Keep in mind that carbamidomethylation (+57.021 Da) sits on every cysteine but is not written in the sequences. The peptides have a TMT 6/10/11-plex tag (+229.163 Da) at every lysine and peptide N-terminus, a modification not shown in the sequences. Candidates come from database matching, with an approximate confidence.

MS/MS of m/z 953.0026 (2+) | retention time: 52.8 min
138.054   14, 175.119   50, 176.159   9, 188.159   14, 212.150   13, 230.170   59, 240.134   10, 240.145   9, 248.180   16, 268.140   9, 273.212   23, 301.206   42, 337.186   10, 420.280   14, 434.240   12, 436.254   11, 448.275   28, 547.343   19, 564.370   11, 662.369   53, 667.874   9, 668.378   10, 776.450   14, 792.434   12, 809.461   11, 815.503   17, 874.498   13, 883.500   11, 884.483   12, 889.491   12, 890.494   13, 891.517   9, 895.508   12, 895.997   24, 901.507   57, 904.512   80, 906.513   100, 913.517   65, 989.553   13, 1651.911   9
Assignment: AFVDRT[Phospho]PPPAAVAQR
Confidence in the match: almost certain
Monoisotopic mass: 1903.9872 Da | Explained intensity: 61% | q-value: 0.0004 | Protein: Tight junction-associated protein 1 (TJAP1, Q5JTD0) | Protein positions: 417-431 | Species: Homo sapiens | Precursor neutral mass: 1903.991 Da
Labelled peaks: 175.119 is y1, 230.170 is cleaved tag, 240.134 is internal PAA, 273.212 is a1, 301.206 is b1, 337.186 is internal PPAA, 420.280 is a2, 434.240 is internal PPPAA, 436.254 is internal PPAAV, 448.275 is b2, 547.343 is b3, 662.369 is b4, 667.874 is b11-H3PO4++, 668.378 is b11-H3PO4++ 13C, 792.434 is y8-NH3, 809.461 is y8, 889.491 is y9-NH3, 890.494 is y9-NH3 13C, 901.507 is b6-H3PO4, 906.513 is y9, 989.553 is y10-H3PO4

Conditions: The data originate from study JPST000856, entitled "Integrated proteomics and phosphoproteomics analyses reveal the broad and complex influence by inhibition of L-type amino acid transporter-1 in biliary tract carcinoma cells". The sample is from Homo sapiens. Sample details: strain: KKU-213; material: biliary tract cancer cells; extract: IMAC phosphopeptide enrichment. Digestion enzyme: trypsin. Acquisition instrument: Q Exactive.